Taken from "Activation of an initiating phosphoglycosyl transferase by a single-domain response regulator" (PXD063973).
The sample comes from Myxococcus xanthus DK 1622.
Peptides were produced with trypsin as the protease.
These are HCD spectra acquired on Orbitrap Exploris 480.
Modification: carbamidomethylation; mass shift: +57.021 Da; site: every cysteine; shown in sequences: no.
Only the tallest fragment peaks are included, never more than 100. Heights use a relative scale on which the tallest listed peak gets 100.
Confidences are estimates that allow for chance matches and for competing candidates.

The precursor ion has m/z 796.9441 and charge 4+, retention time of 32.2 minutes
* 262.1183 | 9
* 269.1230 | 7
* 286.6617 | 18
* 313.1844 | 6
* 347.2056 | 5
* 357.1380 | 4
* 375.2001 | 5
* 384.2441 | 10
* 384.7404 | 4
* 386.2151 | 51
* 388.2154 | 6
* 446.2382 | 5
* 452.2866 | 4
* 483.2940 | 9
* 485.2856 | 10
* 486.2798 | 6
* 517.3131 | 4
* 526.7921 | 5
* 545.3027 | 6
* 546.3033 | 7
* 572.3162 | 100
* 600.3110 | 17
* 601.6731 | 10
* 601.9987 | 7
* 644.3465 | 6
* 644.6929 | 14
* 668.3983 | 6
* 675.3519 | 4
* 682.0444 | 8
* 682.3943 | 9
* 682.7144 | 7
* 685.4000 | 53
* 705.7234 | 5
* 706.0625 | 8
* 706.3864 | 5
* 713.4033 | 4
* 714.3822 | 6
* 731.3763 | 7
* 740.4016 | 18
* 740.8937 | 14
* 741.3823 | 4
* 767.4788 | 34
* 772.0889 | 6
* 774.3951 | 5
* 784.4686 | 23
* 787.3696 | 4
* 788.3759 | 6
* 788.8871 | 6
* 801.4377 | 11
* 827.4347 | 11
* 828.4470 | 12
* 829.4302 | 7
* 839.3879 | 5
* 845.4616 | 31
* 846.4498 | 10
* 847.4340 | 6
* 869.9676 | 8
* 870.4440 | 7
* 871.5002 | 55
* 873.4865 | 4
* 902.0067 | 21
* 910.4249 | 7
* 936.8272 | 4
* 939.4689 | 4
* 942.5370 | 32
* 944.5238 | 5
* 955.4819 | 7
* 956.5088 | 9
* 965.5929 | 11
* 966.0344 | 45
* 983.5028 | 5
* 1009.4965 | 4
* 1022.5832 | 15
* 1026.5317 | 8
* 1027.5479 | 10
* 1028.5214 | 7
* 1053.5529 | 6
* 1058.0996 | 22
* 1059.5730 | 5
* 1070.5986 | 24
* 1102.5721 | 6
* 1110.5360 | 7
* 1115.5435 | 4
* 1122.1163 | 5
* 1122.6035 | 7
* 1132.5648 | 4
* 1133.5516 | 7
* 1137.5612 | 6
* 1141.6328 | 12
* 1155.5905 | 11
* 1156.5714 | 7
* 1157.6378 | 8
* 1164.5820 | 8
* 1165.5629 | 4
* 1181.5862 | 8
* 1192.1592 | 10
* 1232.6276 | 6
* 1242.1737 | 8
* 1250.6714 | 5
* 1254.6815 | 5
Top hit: KKGASPVVPTPSGDSAPILQLAQASVIPTAQR
Conf.: 0.90
Elemental formula: C140H238N40O44 | Calculated mass: 3183.7616 Da | Intensity explained: 53% | Backbone bonds with an ion: 13 of 31 | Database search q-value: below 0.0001 | Species: Myxococcus xanthus | Observed mass: 3183.747 Da
Matched peaks: 572.3162 y5, 871.5002 y8, 685.4000 y6, 966.0344 b20++, 767.4788 b8, 942.5370 y9, 845.4616 b18++, 1070.5986 y10, 784.4686 y7, 1058.0996 b22++, 902.0067 b19++, 286.6617 y5++, 740.4016 b16++, 1022.5832 b21++, 1141.6328 y11, 1192.1592 b25-H2O++, 601.6731 b19+++, 384.2441 b8++, 483.2940 b10++, 1157.6378 b24++, 706.0625 b22+++ isotope, 1242.1737 b26-NH3++, 682.0444 b21+++, 772.0889 b24+++, 1122.1163 b23++, 705.7234 b22+++, 526.7921 y10-H2O++, 452.2866 internal-PILQ, 357.1380 internal-PSGD
Probably co-isolated: GFGLAVSDVSQAVQAQNLDVPGGR, 3+, precursor 795.74. Ions: 262.1183 b3, 375.2001 b4, 386.2151 y4, 446.2382 b5, 485.2856 y5, 600.3110 y6, 827.4347 y8, 1026.5317 y10, 1132.5648 b12